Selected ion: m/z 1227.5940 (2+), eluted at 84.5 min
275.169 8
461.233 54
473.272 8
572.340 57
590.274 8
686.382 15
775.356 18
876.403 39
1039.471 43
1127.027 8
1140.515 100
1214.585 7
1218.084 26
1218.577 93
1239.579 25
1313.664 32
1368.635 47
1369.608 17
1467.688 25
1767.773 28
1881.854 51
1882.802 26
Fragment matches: 275.169: y(2) | 461.233: y(4) | 590.274: y(5) | 775.356: y(7) | 876.403: y(8) | 1039.471: y(9) | 1140.515: y(10) | 1239.579: y(11) | 1368.635: y(12) | 1467.688: y(13) | 1767.773: y(16) | 1881.854: y(17) | 1127.027: y(21)++ | 473.272: b(5) | 572.340: b(6) | 686.382: b(7) | 1214.585: b(12) | 1313.664: b(13) | 1218.084: parent-H2O++ | 1218.577: parent-NH3++
Interpretation: VTGSKVNGNEVEVTYTNAEGEQK isolated at M+1, 90%
PTMs: none | Chemical formula: C102H165N29O41 | Calculated mass: 2452.1718 Da | Explained intensity: 94% | Backbone bonds with an ion: 14 of 22

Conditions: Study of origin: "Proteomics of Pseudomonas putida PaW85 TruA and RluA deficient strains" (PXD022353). The sample analysed here came from Pseudomonas putida KT2440. Sample details: strain: PaW85 (KT2440 isogenic); material: whole cells; genotype: rluA deletion; medium: M9 glucose + casamino acids; time: mid-log phase. The proteins were cleaved with trypsin. Data acquired on LTQ Orbitrap XL.